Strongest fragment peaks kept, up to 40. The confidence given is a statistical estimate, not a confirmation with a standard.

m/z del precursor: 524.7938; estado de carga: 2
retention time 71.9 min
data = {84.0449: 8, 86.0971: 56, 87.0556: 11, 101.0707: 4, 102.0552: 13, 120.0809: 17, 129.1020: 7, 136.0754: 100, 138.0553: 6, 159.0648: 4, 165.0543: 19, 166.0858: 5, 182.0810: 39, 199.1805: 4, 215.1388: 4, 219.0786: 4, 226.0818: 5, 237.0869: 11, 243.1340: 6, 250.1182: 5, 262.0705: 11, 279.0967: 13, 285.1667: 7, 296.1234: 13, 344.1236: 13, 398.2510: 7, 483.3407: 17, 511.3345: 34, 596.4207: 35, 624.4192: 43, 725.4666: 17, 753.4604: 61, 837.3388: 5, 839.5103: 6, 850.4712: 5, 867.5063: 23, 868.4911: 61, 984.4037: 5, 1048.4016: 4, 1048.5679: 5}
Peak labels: imm. Y (136.0754) | b7 (753.4604) | imm. L/I (86.0971) | b6 (624.4192) | y1 (182.0810) | a6 (596.4207) | b5 (511.3345) | b8 (867.5063) | a5 (483.3407) | a7 (725.4666) | y2 (296.1234) | y2-NH3 (279.0967) | imm. E (102.0552) | imm. N (87.0556) | imm. E-H2O (84.0449) | b4 (398.2510) | b3 (285.1667) | a8 (839.5103) | int LE (243.1340) | b8-NH3 (850.4712) | int LE-CO (215.1388) | a2 (101.0707)
Candidate: AGRLLLENY
Chance of being right: 0.99
Lower-ranked matches: -
Modifications: none; Molecular formula: C47H77N13O14; Monoisotopic mass: 1047.5713 Da; Precursor error: +1.7 ppm; Matched intensity: 73%; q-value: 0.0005; Protein: Ubiquitin-conjugating enzyme E2 S (UBE2S, Q16763); Residues: 133-141; Taxon: Homo sapiens; Order not shown by the fragments: A1-R3

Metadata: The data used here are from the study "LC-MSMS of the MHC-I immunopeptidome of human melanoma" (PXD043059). The origin of the sample is Homo sapiens. Conditions of this sample: extract: MHC class I immunoprecipitated peptides. No protease was used to prepare these peptides. The instrument was orbitrap.